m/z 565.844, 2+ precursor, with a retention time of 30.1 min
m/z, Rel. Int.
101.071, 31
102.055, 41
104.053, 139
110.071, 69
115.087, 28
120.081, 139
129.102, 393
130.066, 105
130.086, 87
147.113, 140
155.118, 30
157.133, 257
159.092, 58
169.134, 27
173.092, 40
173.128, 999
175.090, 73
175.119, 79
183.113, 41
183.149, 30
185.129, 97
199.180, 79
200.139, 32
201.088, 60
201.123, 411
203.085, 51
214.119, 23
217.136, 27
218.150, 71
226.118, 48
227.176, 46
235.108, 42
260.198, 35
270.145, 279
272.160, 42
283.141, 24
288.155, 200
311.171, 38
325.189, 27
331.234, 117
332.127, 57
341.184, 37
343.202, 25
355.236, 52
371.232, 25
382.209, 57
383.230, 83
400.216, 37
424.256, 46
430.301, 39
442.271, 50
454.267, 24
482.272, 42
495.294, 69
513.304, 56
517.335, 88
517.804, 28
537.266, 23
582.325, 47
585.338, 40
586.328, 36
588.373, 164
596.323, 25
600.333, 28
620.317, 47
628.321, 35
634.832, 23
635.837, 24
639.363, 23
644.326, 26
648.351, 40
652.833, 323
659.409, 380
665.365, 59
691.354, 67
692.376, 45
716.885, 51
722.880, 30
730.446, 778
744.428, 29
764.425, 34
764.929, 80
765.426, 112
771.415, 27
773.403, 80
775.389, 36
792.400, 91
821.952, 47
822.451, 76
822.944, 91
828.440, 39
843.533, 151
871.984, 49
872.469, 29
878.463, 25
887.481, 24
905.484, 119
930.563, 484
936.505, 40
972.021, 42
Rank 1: SLSIAAASVLAK, probability 0.99
PTMs: none
Monoisotopic mass: 1129.6707 Da
Bonds covered: 10 of 11
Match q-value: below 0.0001
From protein: Ribonuclease HII (rnhB, B2UP22)
Species: Akkermansia muciniphila
Order taken from the database: S1-L2
Peak assignments:
173.128	a2
730.446	y8
930.563	y10
201.123	b2
129.102	y1-H2O
659.409	y7
270.145	b3-H2O
157.133	int(IA-CO)
288.155	b3
588.373	y6
843.533	y9
147.113	y1
331.234	y3
185.129	int(IA)
517.335	y5
130.086	y1-NH3
383.230	b4-H2O
218.150	y2
272.160	int(SIA)
183.113	b2-H2O
430.301	y4
200.139	y2-H2O
371.232	int(ASVL)
454.267	b5-H2O
214.119	int(AAA)

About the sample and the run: In terms of species, the sample is from Akkermansia muciniphila ATCC BAA-835. Sample conditions: strain: MucT (ATCC BAA-835); material: cells; medium: basal medium; treatment: vehicle control; time: 21 h. Proteins were subjected to digestion with trypsin. Instrument used: Orbitrap Exploris 480. Fragmentation used: HCD.